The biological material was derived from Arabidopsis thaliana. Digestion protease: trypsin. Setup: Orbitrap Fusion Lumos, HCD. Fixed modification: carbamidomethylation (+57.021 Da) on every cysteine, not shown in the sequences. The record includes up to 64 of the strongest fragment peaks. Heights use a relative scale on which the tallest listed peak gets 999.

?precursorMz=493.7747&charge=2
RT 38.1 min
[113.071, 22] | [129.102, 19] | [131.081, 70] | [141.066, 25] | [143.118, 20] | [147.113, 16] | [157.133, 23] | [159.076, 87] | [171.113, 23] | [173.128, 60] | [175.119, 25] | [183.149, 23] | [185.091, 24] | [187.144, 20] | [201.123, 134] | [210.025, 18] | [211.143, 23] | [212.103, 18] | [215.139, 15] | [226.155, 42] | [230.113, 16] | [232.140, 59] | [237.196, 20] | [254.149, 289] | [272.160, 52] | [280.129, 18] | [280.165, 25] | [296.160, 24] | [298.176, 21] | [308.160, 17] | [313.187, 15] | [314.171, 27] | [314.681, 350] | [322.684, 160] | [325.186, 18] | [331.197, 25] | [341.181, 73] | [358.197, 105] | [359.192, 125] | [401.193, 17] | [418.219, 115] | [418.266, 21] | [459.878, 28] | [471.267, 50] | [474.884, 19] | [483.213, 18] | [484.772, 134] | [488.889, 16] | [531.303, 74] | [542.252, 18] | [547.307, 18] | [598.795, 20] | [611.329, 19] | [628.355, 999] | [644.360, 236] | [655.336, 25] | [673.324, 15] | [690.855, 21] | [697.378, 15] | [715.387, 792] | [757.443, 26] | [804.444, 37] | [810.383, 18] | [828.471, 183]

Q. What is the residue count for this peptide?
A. It has 9 residues.

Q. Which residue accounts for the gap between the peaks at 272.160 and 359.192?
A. The match is serine (S): gap 87.032, residue mass 87.032.

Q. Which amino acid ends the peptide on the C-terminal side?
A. Residue: arginine (R).

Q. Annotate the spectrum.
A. 175.119 = y1 +R, 232.140 = y2 +G, 418.219 = y3 +W, 531.303 = y4 +L, 628.355 = y5 +P, 314.681 = y5++, 715.387 = y6 +S, 358.197 = y6++, 828.471 = y7 +I, 159.076 = b2 +GT, 272.160 = b3 +I, 359.192 = b4 +S, 401.193 = y3-NH3, 611.329 = y5-NH3, 697.378 = y6-H2O, 141.066 = b2-H2O, 254.149 = b3-H2O, 341.181 = b4-H2O, 131.081 = a2, 331.197 = a4, 484.772 = precursor-H2O++, 173.128 = int IS-CO, 183.149 = int PL-CO, 185.091 = int SP, 187.144 = int TI-CO, 201.123 = int IS, 211.143 = int PL, 215.139 = int TI, 280.165 = int ISP-H2O, 298.176 = int ISP

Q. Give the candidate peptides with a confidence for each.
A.
- GTISPLWGR | 99%